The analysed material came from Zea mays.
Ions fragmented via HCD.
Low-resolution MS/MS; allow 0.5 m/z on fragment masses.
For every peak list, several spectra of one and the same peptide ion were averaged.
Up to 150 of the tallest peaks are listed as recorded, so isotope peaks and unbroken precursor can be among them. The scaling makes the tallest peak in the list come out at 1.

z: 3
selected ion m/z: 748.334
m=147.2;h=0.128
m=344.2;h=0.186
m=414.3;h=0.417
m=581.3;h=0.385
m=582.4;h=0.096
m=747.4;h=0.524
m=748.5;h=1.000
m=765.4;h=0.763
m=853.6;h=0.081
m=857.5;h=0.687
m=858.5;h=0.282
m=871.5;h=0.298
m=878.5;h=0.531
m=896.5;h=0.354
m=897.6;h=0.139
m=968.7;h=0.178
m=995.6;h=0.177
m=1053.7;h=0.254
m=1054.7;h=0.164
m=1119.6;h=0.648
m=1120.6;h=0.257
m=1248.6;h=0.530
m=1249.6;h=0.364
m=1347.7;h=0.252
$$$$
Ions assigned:
- y6, 857.5
- y8 +DF, 1119.6
- y9 +E, 1248.6
- y10 +V, 1347.7
- b5, 581.3
- b9, 995.6
- y3-H2O, 414.3
- b7-H2O, 765.4
- b8-H2O, 878.5
- b8 or y14^2, 896.5
- b5 13C, 582.4
- y6 13C, 858.5
- y8 13C, 1120.6
- y9 13C, 1249.6
Leading candidate: NHEAETTIVEDFDFYEQR
How sure: fairly high
PTMs: none
Formula: C98H139N25O36
Theoretical neutral mass: 2241.9815 Da